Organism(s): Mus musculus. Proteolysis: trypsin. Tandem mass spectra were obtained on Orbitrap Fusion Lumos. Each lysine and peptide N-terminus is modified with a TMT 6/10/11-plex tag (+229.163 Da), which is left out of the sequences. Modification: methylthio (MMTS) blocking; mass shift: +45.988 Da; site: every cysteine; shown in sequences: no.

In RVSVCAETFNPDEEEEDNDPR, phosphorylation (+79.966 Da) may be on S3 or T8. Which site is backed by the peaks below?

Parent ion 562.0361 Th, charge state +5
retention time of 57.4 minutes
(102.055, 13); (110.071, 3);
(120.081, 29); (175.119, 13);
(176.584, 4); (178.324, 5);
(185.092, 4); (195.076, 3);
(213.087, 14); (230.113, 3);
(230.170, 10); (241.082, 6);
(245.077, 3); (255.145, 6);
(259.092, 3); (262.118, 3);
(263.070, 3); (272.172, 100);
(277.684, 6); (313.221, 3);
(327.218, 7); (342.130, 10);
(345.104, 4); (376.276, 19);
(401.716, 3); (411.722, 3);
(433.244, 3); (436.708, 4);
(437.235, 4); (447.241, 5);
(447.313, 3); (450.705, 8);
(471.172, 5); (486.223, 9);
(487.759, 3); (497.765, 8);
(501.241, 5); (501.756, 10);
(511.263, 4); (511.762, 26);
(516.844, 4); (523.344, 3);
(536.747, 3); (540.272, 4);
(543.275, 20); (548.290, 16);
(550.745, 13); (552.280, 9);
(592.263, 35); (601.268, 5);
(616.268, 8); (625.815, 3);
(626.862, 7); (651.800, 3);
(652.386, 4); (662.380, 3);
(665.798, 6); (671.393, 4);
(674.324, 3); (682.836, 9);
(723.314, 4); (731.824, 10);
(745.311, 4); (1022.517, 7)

The peptide is RVS[Phospho]VCAETFNPDEEEEDNDPR, with the modification on S3. b5++ at 450.705, b6++ at 486.223 and b7++ at 550.745: consistent with S3, not with T8.

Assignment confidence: confident
Identified fragments: Imm-E 102.06, Imm-F 120.08, y1 175.12, int(PD-CO) 185.09, int(PD) 213.09, whole tag 230.17, int(EE-H2O) 241.08, int(DE) 245.08, y2-NH3 255.15, int(EE) 259.09, int(FN) 262.12, y2 272.17, b3-H3PO4++ 277.68, b4-H3PO4++ 327.22, int(PDE) 342.13, int(DND) 345.10, b5-H3PO4++ 401.72, b6-H3PO4++ 437.24, b5++ 450.71, int(PDEE) 471.17, b6++ 486.22, y4 501.24, b7-H3PO4++ 501.76, b7++ 550.75, b8-H3PO4++ 552.28, b8-H2O++ 592.26, b8++ 601.27, y5 616.27, b9-H3PO4++ 625.82, b9-H2O++ 665.80, b10-H3PO4++ 682.84, b10-NH3++ 723.31, b10++ 731.82, y6 745.31